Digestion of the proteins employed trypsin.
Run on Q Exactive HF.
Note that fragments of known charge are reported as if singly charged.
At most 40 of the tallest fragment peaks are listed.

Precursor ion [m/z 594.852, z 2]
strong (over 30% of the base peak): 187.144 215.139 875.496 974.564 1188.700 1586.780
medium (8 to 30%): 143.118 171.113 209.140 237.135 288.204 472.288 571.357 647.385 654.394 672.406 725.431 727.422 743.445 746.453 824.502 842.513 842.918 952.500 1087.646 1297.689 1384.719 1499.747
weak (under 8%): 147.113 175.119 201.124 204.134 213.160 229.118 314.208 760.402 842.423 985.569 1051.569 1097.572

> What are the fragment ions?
{"int LG-CO": 143.118, "y1": 147.113, "int LG": 171.113, "a2": 187.144, "int SL": 201.124, "y2": 204.134, "int LV": 213.160, "b2": 215.139, "int VE": 229.118, "b3": 314.208, "y6": 647.385, "y7": 746.453, "y8": 875.496, "y9": 974.564, "b9": 985.569, "y10": 1087.646, "prec": 1188.700}

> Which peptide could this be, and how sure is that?
TLVEVSRSLGK
Match confidence: firm